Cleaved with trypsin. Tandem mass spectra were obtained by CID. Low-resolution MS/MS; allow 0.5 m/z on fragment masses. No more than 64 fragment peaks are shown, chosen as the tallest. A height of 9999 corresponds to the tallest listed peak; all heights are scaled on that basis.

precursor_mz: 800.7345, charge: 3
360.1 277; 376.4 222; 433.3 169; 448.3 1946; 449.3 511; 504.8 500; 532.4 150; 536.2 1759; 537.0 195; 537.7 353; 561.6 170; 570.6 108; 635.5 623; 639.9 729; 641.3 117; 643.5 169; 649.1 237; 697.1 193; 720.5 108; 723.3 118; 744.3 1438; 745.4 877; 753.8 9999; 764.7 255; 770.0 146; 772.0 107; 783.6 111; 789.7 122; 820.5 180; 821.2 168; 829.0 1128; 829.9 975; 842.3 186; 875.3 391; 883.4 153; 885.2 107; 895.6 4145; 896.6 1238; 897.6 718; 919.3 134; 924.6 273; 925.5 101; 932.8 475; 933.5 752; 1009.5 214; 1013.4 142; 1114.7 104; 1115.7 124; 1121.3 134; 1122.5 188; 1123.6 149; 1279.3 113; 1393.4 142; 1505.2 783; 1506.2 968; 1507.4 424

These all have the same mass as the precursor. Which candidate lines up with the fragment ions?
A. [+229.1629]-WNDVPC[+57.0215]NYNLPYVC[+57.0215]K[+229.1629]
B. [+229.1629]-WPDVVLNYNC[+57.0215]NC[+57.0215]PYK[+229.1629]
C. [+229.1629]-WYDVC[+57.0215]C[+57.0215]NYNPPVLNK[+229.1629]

A, that is, [+229.1629]-WNDVPC[+57.0215]NYNLPYVC[+57.0215]K[+229.1629].

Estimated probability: 0.99
Interpreted peaks:
376.4  y1+
448.3  y5++
504.8  y6++
536.2  y2+
635.5  y3+
639.9  b8++
744.3  b4+
745.4  b4+ isotope
753.8  b10++
829.0  y11++
895.6  y5+
896.6  y5+ isotope